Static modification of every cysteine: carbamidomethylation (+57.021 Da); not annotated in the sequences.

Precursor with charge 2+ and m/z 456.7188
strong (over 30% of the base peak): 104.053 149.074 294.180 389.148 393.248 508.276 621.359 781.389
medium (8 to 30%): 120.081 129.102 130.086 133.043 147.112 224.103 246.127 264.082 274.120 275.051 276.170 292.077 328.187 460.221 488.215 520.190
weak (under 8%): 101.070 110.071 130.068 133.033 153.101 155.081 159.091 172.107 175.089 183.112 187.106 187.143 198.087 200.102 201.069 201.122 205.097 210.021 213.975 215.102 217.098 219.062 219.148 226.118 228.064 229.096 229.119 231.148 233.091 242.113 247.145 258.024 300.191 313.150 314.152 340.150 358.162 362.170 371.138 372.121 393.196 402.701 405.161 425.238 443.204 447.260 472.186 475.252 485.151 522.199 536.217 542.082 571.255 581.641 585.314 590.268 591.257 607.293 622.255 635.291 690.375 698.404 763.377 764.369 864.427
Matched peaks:
147.112,y1
294.180,y2
393.248,y3
508.276,y4
621.359,y5
781.389,y6
292.077,b2
405.161,b3
520.190,b4
129.102,y1-H2O
130.086,y1-NH3
276.170,y2-H2O
246.127,y4-NH3++
763.377,y6-H2O
764.369,y6-NH3
264.082,a2
187.106,int(DV-CO)
201.122,int(LD-CO)
215.102,int(DV)
219.148,int(VF-CO)
229.119,int(LD)
247.145,int(VF)
274.120,int(CL)
328.187,int(LDV)
362.170,int(DVF)
389.148,int(CLD)
475.252,int(LDVF)
488.215,int(CLDV)
104.053,imm M
120.081,imm F
133.043,imm C(cam)
Possible sequences:
#1 MCLDVFK (confidence 0.99)
Mods: only the fixed ones; Chemical formula: C40H65N9O11S2; Monoisotopic mass: 911.4245 Da; Mass error: -1.6 ppm; Explained intensity: 78%; Bonds covered: 6 of 6; Precursor neutral mass: 911.423 Da; Order not fixed by the main ion series: none

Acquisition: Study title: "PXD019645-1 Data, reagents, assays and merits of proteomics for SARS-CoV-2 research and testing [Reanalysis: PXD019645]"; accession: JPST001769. The data also served to build spectral libraries for DIA and PRM assays of SARS-CoV-2 proteins. The peptides come from proteins digested with trypsin. Acquisition was done on Orbitrap Fusion Lumos.